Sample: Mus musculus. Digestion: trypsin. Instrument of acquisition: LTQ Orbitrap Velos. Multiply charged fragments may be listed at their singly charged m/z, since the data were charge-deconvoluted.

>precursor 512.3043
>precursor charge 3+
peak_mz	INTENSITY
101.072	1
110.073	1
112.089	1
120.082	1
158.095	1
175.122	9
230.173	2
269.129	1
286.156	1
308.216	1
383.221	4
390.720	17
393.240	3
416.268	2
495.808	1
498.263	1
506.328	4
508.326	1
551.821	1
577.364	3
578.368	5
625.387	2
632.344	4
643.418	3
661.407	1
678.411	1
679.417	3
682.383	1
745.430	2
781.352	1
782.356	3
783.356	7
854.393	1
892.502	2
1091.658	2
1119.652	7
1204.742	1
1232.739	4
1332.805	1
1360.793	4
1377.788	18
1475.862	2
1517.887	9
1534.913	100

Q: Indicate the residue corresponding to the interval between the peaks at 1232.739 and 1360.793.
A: That is a gap of 128.054, so it matches glutamine (Q) (residue mass 128.059).

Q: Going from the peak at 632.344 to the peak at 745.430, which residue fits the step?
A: Gap of 113.086 observed, consistent with residue mass 113.084 for leucine or isoleucine (L/I).

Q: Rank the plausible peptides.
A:
- RK(tmt)EFLSELQR [90%]

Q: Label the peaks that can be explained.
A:
- 175.122: y1
- 416.268: y3
- 632.344: y5
- 745.430: y6
- 892.502: y7
- 643.418: b3
- 495.808: b6^2+
- 1119.652: b7
- 1232.739: b8
- 1360.793: b9
- 158.095: y1-NH3
- 286.156: y2-NH3
- 551.821: b7-NH3^2+
- 1091.658: a7
- 1204.742: a8
- 1332.805: a9
- 1534.913: precursor
- 101.072: immonium Q
- 112.089: immonium R-NH3
- 120.082: immonium F
- 230.173: intact tag

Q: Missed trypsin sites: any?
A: 2 found, after R1 and K2.

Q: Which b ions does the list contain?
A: b3, b6, b7, b8 and b9.

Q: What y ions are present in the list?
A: y1, y3, y5, y6 and y7.